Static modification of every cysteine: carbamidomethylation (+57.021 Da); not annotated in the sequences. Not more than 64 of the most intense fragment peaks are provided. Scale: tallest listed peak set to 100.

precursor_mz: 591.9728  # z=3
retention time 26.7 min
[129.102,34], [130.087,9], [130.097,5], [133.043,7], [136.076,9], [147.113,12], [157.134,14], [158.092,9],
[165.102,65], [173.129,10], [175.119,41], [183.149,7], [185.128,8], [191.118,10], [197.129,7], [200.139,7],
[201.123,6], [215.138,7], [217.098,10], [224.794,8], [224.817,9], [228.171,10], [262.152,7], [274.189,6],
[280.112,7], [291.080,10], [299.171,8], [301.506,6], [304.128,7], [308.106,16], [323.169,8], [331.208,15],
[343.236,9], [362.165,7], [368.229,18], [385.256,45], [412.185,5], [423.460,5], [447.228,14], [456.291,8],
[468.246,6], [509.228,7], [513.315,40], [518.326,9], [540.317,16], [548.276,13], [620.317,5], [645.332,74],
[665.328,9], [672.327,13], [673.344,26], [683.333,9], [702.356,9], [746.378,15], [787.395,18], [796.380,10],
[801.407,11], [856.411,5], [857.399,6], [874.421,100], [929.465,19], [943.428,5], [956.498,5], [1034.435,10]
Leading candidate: ELKDGGTVEVTPTSAGGR
Estimated confidence: probable
Mods: none
Calculated mass: 1772.8905 Da
Mass error: +3.4 ppm
Backbone bonds with an ion: 6 of 17
Source protein: ROK family transcriptional regulator (OGH68_29055, A0ABY6IDM1)
Organism: Streptomyces peucetius
Neutral mass: 1772.897 Da
Peak assignments: 158.092 is y1-NH3; 175.119 is y1; 215.138 is a2; 323.169 is y7++; 343.236 is a3; 447.228 is y5; 468.246 is b4-H2O; 548.276 is y6; 645.332 is y7; 683.333 is b7-H2O; 746.378 is y8; 929.465 is b9

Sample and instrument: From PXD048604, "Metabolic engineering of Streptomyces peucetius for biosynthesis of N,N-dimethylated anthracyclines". The sample is from Streptomyces peucetius subsp. caesius. Enzymatic digestion was performed using trypsin. These are HCD spectra acquired on Q Exactive HF.